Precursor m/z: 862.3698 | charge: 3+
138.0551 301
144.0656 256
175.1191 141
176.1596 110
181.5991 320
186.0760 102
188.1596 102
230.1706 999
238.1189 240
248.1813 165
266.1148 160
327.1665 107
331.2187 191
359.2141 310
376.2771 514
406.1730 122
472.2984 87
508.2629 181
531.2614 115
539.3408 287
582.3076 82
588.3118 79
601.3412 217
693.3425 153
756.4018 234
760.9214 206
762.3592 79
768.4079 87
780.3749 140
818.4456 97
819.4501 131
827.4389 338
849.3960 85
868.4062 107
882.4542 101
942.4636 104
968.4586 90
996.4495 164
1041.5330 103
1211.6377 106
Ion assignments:
m/z 376.2771: y1+ +K(tmt)
m/z 539.3408: y2+ +Y
m/z 768.4079: y5+ +GGD
m/z 882.4542: y7+ +GG
m/z 508.2629: b2+ +(tmt)-YD
m/z 693.3425: b4+ +GQ
m/z 780.3749: b5+ +S
m/z 996.4495: b7+ +SE
m/z 762.3592: b5-H2O+
m/z 849.3960: b6-H2O+
m/z 968.4586: a7+
m/z 230.1706: intact tag
Match: (tmt)-YDGQSSEAC(cam)SC(cam)DGGGGGGDYK(tmt)
Estimated probability: 0.90
Mods: a TMT 6/10/11-plex tag on the N-terminus, carbamidomethylation on C9, carbamidomethylation on C11 and a TMT 6/10/11-plex tag on K21; Monoisotopic mass: 2584.0848 Da; Cleavages seen: 8 of 20; Protein match: Extracellular sulfatase (Sulf2, A0A8I6A3G4); Residues: 615-635; Species: Rattus norvegicus; Order not fixed by the main ion series: Y1-D2, G3-Q4, S6-E7, A8-G14, G17-D19

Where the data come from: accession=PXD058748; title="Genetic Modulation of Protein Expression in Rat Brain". In terms of species, the sample is from Rattus norvegicus. The sample was digested using trypsin. Fragmentation by HCD; spectra measured on Orbitrap Fusion.